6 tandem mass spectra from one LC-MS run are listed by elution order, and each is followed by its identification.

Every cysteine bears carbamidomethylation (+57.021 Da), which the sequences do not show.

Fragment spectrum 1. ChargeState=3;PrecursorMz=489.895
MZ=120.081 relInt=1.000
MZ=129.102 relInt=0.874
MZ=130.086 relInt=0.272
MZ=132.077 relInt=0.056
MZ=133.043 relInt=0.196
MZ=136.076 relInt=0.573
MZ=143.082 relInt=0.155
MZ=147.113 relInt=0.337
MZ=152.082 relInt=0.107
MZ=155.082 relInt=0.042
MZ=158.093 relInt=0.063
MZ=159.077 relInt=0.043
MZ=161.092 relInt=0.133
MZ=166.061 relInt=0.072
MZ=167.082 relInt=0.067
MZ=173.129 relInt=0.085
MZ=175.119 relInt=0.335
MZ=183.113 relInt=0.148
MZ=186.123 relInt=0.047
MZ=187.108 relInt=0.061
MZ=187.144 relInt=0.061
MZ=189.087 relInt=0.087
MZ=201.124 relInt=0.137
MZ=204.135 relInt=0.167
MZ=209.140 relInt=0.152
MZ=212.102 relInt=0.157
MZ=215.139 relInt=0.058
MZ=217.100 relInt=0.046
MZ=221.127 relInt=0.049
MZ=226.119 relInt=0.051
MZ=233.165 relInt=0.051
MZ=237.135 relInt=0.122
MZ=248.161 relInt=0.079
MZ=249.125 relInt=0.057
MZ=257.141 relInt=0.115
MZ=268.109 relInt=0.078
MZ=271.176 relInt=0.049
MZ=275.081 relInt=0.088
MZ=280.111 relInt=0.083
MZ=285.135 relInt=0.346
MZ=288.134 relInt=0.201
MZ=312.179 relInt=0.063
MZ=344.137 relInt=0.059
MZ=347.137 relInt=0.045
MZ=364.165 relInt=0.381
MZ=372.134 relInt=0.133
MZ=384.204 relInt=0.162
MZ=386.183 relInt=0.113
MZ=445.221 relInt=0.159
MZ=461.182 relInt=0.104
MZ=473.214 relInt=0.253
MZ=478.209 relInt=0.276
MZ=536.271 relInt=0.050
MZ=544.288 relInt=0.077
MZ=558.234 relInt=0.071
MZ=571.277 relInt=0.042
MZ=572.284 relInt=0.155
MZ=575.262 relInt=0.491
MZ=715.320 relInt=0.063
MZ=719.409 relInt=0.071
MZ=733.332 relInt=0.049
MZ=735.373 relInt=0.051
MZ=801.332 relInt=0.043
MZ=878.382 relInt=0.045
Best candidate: STFHVYGTPNCGK (prob. 99%)
Elemental formula: C64H94N18O20S | Calculated mass: 1466.6612 Da | Measured neutral mass: 1466.663 Da
Marked peaks:
147.113 y1
204.135 y2
364.165 y3
478.209 y4
575.262 y5
288.134 y5^2
733.332 y7
189.087 b2
473.214 b4
572.284 b5
129.102 y1-18
130.086 y1-17
186.123 y2-18
187.108 y2-17
347.137 y3-17
461.182 y4-17
558.234 y5-17
715.320 y7-18
878.382 y8-18
161.092 a2
445.221 a4
544.288 a5
159.077 int(GT)
209.140 int(HV-28)
212.102 int(PN)
221.127 int(TF-28)
237.135 int(HV)
249.125 int(TF)
257.141 int(FH-28)
275.081 int(NC)
285.135 int(FH)
372.134 int(PNC)
384.204 int(FHV)
386.183 int(TFH)
120.081 imm(F)
133.043 imm(C(cam))
136.076 imm(Y)

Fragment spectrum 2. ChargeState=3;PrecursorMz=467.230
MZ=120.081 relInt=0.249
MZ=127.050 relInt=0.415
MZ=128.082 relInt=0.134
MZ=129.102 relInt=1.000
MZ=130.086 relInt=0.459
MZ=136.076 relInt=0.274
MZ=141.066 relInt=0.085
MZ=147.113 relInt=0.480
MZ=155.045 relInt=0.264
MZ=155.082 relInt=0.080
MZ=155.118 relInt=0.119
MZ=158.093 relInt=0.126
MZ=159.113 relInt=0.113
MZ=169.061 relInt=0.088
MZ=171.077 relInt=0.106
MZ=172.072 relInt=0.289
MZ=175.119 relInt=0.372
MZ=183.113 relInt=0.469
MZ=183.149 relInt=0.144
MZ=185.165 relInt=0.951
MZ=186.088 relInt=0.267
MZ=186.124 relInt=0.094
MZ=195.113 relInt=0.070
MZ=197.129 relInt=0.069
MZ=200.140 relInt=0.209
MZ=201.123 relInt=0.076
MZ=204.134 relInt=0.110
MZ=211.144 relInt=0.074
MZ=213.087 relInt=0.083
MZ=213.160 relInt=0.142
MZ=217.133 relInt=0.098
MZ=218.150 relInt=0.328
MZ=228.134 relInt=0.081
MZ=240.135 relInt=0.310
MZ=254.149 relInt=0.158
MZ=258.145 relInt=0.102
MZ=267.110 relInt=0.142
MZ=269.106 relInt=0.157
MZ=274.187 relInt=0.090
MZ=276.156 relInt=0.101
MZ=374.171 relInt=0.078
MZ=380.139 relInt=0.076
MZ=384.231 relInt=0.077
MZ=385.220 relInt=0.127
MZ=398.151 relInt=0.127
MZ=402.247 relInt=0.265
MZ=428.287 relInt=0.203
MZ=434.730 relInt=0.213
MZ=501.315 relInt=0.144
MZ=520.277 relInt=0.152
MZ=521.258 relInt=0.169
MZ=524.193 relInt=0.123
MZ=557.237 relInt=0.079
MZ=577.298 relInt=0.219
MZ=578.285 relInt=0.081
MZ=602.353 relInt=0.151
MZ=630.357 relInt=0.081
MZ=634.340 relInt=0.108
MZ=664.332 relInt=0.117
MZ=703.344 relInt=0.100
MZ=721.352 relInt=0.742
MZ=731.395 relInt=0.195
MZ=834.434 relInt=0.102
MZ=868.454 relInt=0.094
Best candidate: EMHGSLDEVQVR (prob. 90%); GNLDMHESSPLAK via the M+1 peak (prob. 5%)
Elemental formula: C57H94N18O21S | Calculated mass: 1398.6562 Da | Measured neutral mass: 1398.668 Da
Marked peaks (first sequence):
175.119 y1
274.187 y2
402.247 y3
501.315 y4
630.357 y5
398.151 b3
158.093 y1-17
385.220 y3-17
380.139 b3-18
524.193 b5-18
Probable second peptide in the scan: VIGSGPFEK/2 at m/z 467.26, with y1 147.113, b2 213.160, y2 276.156, y4 520.277, y5 577.298, y6 664.332, y7 721.352, y8 834.434

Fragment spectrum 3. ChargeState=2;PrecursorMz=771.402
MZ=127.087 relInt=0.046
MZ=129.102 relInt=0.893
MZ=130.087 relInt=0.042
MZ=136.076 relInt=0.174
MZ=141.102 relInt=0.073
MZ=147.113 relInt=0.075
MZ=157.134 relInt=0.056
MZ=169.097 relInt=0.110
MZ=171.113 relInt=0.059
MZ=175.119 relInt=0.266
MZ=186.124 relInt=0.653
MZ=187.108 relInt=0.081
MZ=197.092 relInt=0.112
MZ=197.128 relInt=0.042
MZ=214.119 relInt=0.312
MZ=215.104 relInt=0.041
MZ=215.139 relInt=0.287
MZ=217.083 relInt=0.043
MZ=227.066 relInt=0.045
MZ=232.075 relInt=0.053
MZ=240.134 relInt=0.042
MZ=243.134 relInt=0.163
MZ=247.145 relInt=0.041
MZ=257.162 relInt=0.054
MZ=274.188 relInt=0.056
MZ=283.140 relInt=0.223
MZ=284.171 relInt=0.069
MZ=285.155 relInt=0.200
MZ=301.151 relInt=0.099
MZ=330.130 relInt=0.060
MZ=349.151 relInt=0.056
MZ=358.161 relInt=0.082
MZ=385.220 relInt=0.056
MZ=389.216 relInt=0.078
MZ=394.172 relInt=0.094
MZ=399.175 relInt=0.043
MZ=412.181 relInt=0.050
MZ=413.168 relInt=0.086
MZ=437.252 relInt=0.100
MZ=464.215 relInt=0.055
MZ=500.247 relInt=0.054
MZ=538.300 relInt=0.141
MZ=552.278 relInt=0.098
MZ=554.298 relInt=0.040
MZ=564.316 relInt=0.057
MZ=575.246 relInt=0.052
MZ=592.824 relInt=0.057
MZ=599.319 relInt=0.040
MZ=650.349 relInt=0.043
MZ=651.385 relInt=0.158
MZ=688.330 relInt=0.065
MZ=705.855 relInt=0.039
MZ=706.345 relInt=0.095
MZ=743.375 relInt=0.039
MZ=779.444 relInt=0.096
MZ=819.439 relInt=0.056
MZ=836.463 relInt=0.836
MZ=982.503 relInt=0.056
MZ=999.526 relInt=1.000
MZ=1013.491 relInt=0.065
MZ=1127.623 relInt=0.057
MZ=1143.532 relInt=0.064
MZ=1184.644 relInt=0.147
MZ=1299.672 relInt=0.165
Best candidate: LEDGKYGQLTYVR (prob. 99%)
Elemental formula: C69H108N18O22 | Calculated mass: 1540.7886 Da | Measured neutral mass: 1540.789 Da
Marked peaks:
175.119 y1
274.188 y2
437.252 y3
538.300 y4
651.385 y5
779.444 y6
836.463 y7
999.526 y8
1127.623 y9
564.316 y9^2
1184.644 y10
592.824 y10^2
1299.672 y11
243.134 b2
358.161 b3
706.345 b6
257.162 y2-17
819.439 y7-17
982.503 y8-17
705.855 y12-18^2
688.330 b6-18
215.139 a2
186.124 int(GK)
301.151 int(DGK)
349.151 int(YGQ)
464.215 int(DGKY)
136.076 imm(Y)

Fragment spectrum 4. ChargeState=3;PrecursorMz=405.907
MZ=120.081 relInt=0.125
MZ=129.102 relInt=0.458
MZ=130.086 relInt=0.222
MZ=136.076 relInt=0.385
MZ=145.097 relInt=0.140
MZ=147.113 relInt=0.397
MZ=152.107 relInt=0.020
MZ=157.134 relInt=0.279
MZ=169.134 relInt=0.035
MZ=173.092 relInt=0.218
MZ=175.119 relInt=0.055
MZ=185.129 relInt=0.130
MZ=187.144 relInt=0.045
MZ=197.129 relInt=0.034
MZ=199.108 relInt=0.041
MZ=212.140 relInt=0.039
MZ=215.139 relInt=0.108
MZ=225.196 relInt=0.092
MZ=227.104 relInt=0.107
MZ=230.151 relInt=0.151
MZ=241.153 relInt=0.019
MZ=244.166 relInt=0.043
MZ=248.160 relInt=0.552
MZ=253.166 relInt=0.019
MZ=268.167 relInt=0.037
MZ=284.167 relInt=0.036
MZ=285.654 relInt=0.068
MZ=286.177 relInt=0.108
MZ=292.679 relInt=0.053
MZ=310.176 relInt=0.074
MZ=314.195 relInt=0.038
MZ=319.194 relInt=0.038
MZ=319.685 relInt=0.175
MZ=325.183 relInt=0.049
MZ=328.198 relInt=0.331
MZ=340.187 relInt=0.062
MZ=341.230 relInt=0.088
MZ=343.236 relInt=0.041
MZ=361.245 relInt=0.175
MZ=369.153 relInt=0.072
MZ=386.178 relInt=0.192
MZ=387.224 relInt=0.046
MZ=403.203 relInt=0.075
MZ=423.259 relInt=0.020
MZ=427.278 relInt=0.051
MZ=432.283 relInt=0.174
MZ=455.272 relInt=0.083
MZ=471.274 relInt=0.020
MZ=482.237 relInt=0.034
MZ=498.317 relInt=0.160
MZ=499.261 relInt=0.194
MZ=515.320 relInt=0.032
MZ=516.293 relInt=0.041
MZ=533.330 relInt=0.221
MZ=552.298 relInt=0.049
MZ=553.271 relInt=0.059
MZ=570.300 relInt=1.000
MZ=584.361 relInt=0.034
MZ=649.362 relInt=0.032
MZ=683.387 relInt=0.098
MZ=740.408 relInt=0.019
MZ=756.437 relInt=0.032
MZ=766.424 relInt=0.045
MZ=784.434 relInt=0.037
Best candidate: ALRNDLTALTK (prob. 99%)
Elemental formula: C52H94N16O17 | Calculated mass: 1214.6983 Da | Measured neutral mass: 1214.699 Da
Marked peaks:
147.113 y1
248.160 y2
361.245 y3
432.283 y4
533.330 y5
516.293 y9^2
185.129 b2
341.230 b3
455.272 b4
570.300 b5
285.654 b5^2
683.387 b6
784.434 b7
129.102 y1-18
130.086 y1-17
230.151 y2-18
343.236 y3-18
515.320 y5-18
553.271 b5-17
766.424 b7-18
157.134 a2
427.278 a4
756.437 a7
145.097 int(TA-28)
173.092 int(TA)
187.144 int(LT-28)
197.129 int(LT-18)
215.139 int(LT)
268.167 int(LTA-18)
286.177 int(LTA)
386.178 int(RND)
387.224 int(TALT)
499.261 int(LRND)

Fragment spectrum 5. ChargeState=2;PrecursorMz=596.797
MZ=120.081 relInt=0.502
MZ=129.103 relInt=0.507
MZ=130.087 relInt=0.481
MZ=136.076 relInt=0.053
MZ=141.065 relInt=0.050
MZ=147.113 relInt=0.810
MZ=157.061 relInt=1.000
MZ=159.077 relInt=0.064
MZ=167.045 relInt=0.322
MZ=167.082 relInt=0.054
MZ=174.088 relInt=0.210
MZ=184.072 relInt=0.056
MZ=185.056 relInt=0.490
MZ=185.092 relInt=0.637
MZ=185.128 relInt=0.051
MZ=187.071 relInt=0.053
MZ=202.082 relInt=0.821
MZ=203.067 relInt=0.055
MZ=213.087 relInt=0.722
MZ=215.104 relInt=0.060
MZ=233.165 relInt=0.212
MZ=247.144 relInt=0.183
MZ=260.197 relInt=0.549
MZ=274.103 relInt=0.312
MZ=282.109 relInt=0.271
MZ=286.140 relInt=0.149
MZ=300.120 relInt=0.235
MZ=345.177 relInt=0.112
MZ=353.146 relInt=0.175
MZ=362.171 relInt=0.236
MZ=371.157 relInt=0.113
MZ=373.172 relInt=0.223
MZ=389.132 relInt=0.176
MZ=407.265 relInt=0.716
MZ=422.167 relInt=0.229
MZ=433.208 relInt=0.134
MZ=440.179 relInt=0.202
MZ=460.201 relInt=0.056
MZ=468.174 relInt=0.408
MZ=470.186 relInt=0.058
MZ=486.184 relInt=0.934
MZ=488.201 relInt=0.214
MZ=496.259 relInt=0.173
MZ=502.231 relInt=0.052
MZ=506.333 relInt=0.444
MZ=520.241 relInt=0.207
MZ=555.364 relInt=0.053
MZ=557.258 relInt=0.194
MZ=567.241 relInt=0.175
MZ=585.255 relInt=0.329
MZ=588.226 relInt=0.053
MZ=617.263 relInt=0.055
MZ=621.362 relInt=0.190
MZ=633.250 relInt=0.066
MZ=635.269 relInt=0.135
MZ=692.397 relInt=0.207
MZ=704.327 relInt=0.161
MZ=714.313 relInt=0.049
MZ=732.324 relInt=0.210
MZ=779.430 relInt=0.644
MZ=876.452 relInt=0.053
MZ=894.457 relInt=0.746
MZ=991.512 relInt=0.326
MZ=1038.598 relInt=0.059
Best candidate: SNPDSADVFIK (prob. 99%)
Elemental formula: C52H81N13O19 | Calculated mass: 1191.5772 Da | Measured neutral mass: 1191.579 Da
Marked peaks:
147.113 y1
260.197 y2
407.265 y3
506.333 y4
621.362 y5
692.397 y6
779.430 y7
894.457 y8
991.512 y9
496.259 y9^2
202.082 b2
129.103 y1-18
130.087 y1-17
876.452 y8-18
184.072 b2-18
185.056 b2-17
282.109 b3-17
174.088 a2
141.065 int(SA-18)
159.077 int(SA)
185.092 int(PD-28)
187.071 int(AD)
203.067 int(DS)
213.087 int(PD)
215.104 int(DV)
247.144 int(VF)
274.103 int(DSA)
286.140 int(ADV)
300.120 int(PDS)
362.171 int(DVF)
371.157 int(PDSA)
373.172 int(SADV)
389.132 int(DSAD)
433.208 int(ADVF)
486.184 int(PDSAD)
585.255 int(PDSADV)
120.081 imm(F)

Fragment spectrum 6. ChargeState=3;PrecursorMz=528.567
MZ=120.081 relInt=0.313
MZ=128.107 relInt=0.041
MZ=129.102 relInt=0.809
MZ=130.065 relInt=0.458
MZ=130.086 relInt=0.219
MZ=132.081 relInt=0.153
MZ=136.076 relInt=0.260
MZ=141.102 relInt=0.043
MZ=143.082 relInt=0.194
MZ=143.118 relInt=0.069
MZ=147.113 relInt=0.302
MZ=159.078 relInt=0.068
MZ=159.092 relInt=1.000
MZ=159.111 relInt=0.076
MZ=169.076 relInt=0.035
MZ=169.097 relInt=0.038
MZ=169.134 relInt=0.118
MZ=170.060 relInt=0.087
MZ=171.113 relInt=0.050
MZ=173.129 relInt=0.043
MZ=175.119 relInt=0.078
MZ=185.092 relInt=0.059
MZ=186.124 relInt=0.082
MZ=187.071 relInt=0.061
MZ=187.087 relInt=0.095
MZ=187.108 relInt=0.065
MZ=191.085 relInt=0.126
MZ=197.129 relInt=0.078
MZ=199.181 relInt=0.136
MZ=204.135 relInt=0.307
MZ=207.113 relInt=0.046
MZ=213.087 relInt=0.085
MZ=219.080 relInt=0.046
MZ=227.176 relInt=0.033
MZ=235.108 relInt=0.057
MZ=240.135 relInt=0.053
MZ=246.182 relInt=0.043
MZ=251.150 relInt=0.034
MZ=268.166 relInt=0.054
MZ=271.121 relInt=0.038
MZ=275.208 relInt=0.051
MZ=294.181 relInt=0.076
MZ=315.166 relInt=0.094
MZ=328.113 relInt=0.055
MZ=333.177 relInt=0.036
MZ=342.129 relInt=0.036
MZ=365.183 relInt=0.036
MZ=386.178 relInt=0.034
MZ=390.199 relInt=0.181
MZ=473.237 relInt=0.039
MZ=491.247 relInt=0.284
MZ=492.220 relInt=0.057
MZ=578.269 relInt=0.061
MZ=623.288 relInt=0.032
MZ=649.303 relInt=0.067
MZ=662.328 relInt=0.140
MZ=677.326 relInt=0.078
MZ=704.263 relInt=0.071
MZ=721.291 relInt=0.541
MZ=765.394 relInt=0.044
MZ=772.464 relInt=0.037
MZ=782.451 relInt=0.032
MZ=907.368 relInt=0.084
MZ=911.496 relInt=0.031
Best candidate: NDRGYDWWTGEGK (prob. 99%)
Elemental formula: C70H94N20O23 | Calculated mass: 1582.6801 Da | Measured neutral mass: 1582.679 Da
Marked peaks:
147.113 y1
204.135 y2
333.177 y3
390.199 y4
491.247 y5
677.326 y6
386.178 b3
721.291 b6
907.368 b7
129.102 y1-18
130.086 y1-17
186.124 y2-18
187.108 y2-17
315.166 y3-18
187.087 y4-17^2
473.237 y5-18
704.263 b6-17
159.078 int(TG)
187.071 int(GE)
492.220 int(DRGY)
136.076 imm(Y)
159.092 imm(W)

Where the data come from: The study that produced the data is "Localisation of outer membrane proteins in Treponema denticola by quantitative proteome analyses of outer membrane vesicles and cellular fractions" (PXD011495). Organism: Treponema denticola ATCC 35405. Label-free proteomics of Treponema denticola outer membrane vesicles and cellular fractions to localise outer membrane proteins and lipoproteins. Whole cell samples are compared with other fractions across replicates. The sample: strain: ATCC 35405. Enzymatic digestion was performed using trypsin. Data were collected with HCD fragmentation on Q Exactive.